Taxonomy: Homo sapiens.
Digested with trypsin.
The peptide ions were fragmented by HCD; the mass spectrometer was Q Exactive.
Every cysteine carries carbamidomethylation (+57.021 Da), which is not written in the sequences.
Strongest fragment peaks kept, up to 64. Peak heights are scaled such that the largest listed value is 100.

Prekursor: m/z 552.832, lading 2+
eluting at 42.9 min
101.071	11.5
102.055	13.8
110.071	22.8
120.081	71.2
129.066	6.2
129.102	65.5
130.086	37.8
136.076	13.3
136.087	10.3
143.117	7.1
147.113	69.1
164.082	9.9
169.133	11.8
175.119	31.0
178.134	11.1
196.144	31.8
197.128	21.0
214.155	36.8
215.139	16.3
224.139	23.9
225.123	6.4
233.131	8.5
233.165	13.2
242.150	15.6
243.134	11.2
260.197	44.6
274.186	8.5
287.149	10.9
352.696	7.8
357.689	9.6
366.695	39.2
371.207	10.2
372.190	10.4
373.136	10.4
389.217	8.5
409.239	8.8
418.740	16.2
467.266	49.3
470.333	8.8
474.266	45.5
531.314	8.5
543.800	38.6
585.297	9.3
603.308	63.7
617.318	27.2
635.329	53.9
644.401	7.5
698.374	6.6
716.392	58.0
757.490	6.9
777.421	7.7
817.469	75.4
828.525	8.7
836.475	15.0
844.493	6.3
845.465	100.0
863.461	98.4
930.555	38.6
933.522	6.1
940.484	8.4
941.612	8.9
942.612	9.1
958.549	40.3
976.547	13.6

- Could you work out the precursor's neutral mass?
  Neutral mass: 1103.649 Da; formula: (m/z − 1.00728) × 2.

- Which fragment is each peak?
  F immonium (120.081), y1-H2O (129.102), y1-NH3 (130.086), y1 (147.113), y2 (260.197), b2-NH3 (287.149), b6-H2O²⁺ (357.689), b6²⁺ (366.695), y4 (470.333), b5-H2O (617.318), b5 (635.329), a7 (817.469), b7 (845.465), a8 (930.555), b8 (958.549)

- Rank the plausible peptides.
  FRFPSPILK (high)

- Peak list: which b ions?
  b5, b6, b7 and b8.

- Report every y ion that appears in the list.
  y1, y2 and y4.

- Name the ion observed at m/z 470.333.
  The peak at m/z 470.333 is the ion y4, which here means the last 4 residues (PILK), charge 1+.